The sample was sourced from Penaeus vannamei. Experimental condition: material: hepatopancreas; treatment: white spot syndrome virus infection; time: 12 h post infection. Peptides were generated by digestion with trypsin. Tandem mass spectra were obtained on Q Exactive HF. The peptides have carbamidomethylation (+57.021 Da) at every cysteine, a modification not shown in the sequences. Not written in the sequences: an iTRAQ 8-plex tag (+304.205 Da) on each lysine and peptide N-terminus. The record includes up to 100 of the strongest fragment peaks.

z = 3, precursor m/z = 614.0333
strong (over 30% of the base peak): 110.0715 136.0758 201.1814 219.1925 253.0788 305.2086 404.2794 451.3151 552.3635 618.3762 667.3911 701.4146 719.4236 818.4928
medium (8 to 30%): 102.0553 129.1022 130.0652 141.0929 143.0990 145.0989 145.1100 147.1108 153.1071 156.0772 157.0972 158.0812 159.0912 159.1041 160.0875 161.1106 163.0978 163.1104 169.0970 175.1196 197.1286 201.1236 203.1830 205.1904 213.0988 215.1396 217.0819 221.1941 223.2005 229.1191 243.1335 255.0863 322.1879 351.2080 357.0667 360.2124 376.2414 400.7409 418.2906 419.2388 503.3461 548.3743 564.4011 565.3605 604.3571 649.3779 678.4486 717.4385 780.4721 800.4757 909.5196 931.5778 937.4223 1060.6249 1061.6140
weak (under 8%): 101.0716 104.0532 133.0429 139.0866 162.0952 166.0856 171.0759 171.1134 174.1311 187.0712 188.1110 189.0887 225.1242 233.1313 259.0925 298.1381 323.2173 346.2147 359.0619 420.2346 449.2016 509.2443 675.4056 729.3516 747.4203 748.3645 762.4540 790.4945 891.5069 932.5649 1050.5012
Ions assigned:
451.3151,y1
552.3635,y2
667.3911,y3
780.4721,y4
909.5196,y5
404.2794,b1
503.3461,b2
618.3762,b3
719.4236,b4
818.4928,b5
931.5778,b6
1060.6249,b7
649.3779,y3-18
762.4540,y4-18
891.5069,y5-18
701.4146,b4-18
800.4757,b5-18
790.4945,a5
102.0553,immonium E
Peptide matches:
1. VVDTVIELDTK (prob. 0.99)
PTMs: only the fixed ones | Theoretical neutral mass: 1839.0815 Da | Mass error: -1.8 ppm | Matched intensity: 33% | Cleavages seen: 10 of 10 | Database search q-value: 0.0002 | Protein match: serine--tRNA ligase (C7M84_022485, A0A423U6I5) | Observed mass: 1839.078 Da | Residues the ladder does not order: none